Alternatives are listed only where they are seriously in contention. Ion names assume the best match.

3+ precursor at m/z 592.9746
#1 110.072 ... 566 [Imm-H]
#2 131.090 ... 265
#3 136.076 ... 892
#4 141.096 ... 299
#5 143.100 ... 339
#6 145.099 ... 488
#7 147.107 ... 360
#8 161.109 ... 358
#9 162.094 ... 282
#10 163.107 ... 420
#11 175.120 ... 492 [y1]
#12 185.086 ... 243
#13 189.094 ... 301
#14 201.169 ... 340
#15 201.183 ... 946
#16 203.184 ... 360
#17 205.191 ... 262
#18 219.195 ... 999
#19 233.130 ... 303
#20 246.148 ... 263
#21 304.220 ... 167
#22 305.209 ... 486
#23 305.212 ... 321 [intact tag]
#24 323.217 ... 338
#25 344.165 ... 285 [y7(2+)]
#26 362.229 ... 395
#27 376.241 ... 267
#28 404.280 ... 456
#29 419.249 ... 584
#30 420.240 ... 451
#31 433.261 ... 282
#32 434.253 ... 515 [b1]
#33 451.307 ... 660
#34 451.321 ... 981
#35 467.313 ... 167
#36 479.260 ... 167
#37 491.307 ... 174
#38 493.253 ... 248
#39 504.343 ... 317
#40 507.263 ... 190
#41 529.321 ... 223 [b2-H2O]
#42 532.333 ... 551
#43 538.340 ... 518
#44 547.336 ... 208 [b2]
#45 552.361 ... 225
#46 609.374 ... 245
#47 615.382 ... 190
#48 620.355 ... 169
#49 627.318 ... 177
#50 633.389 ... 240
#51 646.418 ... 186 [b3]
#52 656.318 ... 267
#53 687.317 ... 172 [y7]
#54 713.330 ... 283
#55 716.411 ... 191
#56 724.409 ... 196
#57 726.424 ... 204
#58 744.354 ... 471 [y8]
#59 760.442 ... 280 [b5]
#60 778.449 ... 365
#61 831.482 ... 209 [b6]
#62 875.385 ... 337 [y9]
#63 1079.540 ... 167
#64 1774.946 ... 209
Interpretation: [+304.2054]-ELVGGAAMGGGHFGGR
How sure: 99%
Modifications: an iTRAQ 8-plex tag on the N-terminus
Molecular formula: C69[13C]7H121N24[15N]O22S
Precursor mass error: -1.4 ppm
Intensity explained: 19%
Neutral mass: 1775.902 Da
Residues whose order the peaks leave open: G10-G15

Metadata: This sample is of Arachis hypogaea origin. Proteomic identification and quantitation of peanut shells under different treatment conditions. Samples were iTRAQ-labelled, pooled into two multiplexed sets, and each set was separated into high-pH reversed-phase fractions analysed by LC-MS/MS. Sample conditions: run type: fraction series; material: shell; extract: high-pH reversed-phase peptide fraction; itraq channels: mixed treatment conditions. Digestion protease: trypsin. Acquisition was done on TripleTOF 5600.